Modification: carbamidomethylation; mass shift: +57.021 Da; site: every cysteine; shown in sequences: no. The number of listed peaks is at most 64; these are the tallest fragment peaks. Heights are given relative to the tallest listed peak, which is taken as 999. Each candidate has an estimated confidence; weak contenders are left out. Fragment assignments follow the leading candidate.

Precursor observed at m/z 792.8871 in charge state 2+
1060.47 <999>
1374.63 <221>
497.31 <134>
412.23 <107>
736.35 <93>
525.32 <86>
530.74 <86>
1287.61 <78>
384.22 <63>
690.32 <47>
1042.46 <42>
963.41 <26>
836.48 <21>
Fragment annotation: a(5) (384.22), b(5) (412.23), y(10) 2+ (530.74), y(6) (690.32), y(15) 2+ (736.35), y(9) (963.41), y(10)-H2O (1042.46), y(10) (1060.47), y(13) (1287.61), y(14) (1374.63)
Peptide call: LPSGGLPGTDNSDQAR (good, 90%)
Formula: C64H105N21O26 | Explained intensity: 88% | Bonds covered: 7 of 15 | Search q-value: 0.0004

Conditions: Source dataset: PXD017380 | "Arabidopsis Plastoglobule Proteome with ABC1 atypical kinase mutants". Origin (species): Arabidopsis thaliana. Sample details: strain: Col-0; time: 2.5 weeks growth; medium: soil, 16 hour photoperiod. Enzymatic digestion was performed using trypsin. Instrument of acquisition: Q Exactive.